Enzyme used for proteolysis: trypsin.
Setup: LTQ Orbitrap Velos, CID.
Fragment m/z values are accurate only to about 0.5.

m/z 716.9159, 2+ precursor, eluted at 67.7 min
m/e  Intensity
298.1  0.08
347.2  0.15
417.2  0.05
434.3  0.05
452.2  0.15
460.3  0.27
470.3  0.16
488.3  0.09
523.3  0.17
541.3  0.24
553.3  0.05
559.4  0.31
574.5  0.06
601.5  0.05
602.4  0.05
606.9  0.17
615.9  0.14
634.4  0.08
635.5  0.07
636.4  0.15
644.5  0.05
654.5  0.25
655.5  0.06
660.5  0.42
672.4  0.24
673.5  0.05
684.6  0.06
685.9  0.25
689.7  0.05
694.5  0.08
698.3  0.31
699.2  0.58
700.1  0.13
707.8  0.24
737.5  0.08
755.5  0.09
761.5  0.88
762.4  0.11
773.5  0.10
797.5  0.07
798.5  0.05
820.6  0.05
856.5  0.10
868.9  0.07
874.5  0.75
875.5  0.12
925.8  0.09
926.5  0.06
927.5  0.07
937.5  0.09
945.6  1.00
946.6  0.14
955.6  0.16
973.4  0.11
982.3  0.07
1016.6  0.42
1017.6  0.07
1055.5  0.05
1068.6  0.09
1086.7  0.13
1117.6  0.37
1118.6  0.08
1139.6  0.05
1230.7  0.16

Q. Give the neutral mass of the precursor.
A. It comes to 1431.817 Da, via (m/z − 1.00728) × 2.

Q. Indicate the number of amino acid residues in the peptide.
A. Residues: 14.

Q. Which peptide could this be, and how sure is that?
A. TTLTAAITTVLAEK, probability 99%

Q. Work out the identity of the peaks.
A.
ion	m/z
y9	945.6
y7	761.5
y8	874.5
y6	660.5
y10	1016.6
y11	1117.6
y5 or b6	559.4
y4	460.3
b7-H2O	654.5
precursor-H2O++	707.8
b7	672.4
b6-H2O or y5-H2O	541.3
b10-H2O	955.6
b5-H2O	470.3
y12	1230.7
y3	347.2
y12++	615.9
y9 13C	946.6
b11	1086.7
y8 13C	875.5
b10	973.4
y7 13C	762.4
b9-H2O or y8-H2O	856.5
b8	773.5
b11-H2O	1068.6
b8-H2O	755.5
b5	488.3
y11 13C	1118.6
b3-H2O	298.1
y10 13C	1017.6
y9-H2O	927.5
b7-H2O 13C	655.5
b7 13C	673.5
b4	417.2
b12-H2O	1139.6
a7	644.5

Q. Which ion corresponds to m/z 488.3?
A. m/z 488.3 represents b5, namely the first 5 residues (TTLTA), charge 1+.